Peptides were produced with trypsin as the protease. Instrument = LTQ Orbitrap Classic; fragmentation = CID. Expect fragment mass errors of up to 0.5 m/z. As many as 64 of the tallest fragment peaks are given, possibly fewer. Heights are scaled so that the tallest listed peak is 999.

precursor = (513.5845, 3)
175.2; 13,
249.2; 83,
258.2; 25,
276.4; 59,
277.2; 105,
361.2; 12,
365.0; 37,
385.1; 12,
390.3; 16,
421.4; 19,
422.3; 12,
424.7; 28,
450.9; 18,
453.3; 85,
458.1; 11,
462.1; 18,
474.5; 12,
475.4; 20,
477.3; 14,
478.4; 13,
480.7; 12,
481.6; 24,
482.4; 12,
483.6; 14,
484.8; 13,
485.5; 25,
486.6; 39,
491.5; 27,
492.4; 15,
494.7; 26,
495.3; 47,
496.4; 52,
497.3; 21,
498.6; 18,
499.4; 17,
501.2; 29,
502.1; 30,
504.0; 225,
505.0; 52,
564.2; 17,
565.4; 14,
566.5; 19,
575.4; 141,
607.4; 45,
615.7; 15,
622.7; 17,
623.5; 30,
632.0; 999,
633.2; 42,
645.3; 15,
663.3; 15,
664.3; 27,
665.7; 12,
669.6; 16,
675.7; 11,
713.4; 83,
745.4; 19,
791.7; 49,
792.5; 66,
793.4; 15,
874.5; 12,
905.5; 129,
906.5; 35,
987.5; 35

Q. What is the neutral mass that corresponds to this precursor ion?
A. Subtract 1.00728 from the m/z and multiply the result by 3: 1537.732 Da.

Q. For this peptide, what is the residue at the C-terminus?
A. That is lysine (K).

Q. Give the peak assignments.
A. [(276.4, "y(2)"), (424.7, "y(7)++"), (575.4, "y(10)++"), (632.0, "y(11)++"), (713.4, "y(12)++"), (277.2, "b(2)"), (258.2, "y(2)-H2O"), (905.5, "b(8)-H2O"), (453.3, "b(8)-H2O++"), (249.2, "a(2)"), (906.5, "b(8)-H2O M+1")]

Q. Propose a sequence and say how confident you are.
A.
1. LYIEGDMTPKDEK: 0.98

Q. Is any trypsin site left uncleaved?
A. It contains 1, located after K10.

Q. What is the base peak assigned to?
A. m/z 632.0 is identified as y(11)++, representing the last 11 residues (IEGDMTPKDEK), charge 2+.

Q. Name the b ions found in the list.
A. b2.